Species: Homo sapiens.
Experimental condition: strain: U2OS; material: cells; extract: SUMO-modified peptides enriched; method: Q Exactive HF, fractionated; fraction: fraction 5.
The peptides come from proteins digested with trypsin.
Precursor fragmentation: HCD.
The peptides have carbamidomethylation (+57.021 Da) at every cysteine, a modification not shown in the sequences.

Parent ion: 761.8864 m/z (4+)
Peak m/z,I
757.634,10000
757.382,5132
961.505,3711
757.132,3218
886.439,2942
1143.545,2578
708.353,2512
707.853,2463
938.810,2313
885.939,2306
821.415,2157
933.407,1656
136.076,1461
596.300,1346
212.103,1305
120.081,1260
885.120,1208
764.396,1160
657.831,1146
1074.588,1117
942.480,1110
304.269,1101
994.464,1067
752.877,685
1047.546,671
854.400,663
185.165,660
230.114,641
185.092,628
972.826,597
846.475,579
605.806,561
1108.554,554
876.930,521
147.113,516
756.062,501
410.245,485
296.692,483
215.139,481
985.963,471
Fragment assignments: 120.081 = immonium F, 136.076 = immonium Y, 212.103 = b2-H2O, 215.139 = LT internal, 230.114 = b2, 410.245 = y6²⁺, 707.853 = y11²⁺, 708.353 = y11²⁺ isotope, 757.132 = precursor-H2O⁴⁺, 757.382 = precursor-NH3⁴⁺, 757.634 = precursor-NH3⁴⁺ isotope, 764.396 = y12²⁺, 821.415 = y13²⁺, 876.930 = y14-H2O²⁺, 885.939 = y14²⁺, 886.439 = y14²⁺ isotope, 933.407 = b8-NH3, 938.810 = y23³⁺, 942.480 = y15²⁺, 1047.546 = y17²⁺, 1143.545 = b10-NH3
Top candidate: QTYGNTREPLLENLTSEYDLDLFRR picked at isotope +1
Conf.: 80%
Other contenders: QTYGN(+0.98)TREPLLENLTSEYDLDLFRR, probability 10%
The 1 Da shift has two readings: isotope or deamidation.
Protein match: Histone acetyltransferase KAT7 (KAT7, O95251)
Taxon: Homo sapiens
Measured neutral mass: 3043.516 Da (M+1 peak)